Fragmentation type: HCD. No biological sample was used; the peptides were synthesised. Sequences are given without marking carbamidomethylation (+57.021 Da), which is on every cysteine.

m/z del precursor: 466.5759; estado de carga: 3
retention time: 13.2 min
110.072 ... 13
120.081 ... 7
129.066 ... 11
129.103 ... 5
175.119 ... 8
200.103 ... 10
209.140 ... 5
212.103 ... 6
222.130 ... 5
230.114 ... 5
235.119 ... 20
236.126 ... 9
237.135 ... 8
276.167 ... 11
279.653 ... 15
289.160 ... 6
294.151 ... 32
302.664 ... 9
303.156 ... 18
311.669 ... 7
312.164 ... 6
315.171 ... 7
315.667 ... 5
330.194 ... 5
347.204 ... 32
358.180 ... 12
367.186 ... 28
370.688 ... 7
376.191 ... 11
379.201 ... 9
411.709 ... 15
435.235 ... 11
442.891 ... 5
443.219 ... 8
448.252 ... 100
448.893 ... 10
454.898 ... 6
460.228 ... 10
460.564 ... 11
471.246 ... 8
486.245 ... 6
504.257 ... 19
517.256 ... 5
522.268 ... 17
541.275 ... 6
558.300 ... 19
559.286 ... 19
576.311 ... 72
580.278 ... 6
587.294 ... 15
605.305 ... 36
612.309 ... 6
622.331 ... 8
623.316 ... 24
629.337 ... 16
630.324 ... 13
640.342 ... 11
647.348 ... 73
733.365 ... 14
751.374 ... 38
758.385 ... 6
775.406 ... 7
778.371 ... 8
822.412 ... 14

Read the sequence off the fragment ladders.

In neutral form, the 3+ precursor at m/z 466.5759 has a mass of 1396.706 Da.

y ladder, read from the C-terminal end, beginning with water plus a proton (19.018):
y1 175.119: +156.101 = R
y2 276.167: +101.048 = T
y3 347.204: +71.037 = A
y4 448.252: +101.048 = T
y5 576.311: +128.059 = Q
y6 647.348: +71.037 = A
y7 775.406: +128.058 = Q
MH+ minus the last y ion: 622.31 = a gap that this step does not resolve

b series (read from the N-terminus; start 1.007, a proton):
b2 235.119: +234.112 = possibly A + Y, or F + S, or H + P (order not shown)
b4 435.235: +200.116 = possibly L/I + S, or T + V (order not shown)
b5 522.268: +87.033 = S
b6 623.316: +101.048 = T
b7 751.374: +128.058 = Q
b8 822.412: +71.038 = A

Combined: {234.112}{200.116}STQAQTATR. These steps give only the mass of each gap.

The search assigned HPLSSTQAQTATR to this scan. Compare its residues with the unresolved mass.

The gap of 234.112 is HP, calculated 234.112.
The gap of 200.116 is LS, calculated 200.116.
Calculated mass 1396.706 Da; observed 1396.706 Da.

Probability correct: 99%
Annotated peaks: y1 at 175.119, y2 at 276.167, y3 at 347.204, y4 at 448.252, y5 at 576.311, y6 at 647.348, y7 at 775.406, b2 at 235.119, b4 at 435.235, b5 at 522.268, b6 at 623.316, b6^2 at 312.164, b7 at 751.374, b7^2 at 376.191, b8 at 822.412, b8^2 at 411.709, b12^2 at 612.309, y5-H2O at 558.300, y5-NH3 at 559.286, y5-H2O^2 at 279.653, y6-H2O at 629.337, y6-NH3 at 630.324, y6-H2O^2 at 315.171, y6-NH3^2 at 315.667, y7-NH3 at 758.385, y7-H2O^2 at 379.201, b3-H2O at 330.194, b5-H2O at 504.257, b6-H2O at 605.305, b6-H2O^2 at 303.156, b7-H2O at 733.365, b7-H2O^2 at 367.186, b10-H2O^2 at 517.256, internal QA at 200.103, internal TQ-H2O at 212.103, internal TQ at 230.114, H immonium at 110.072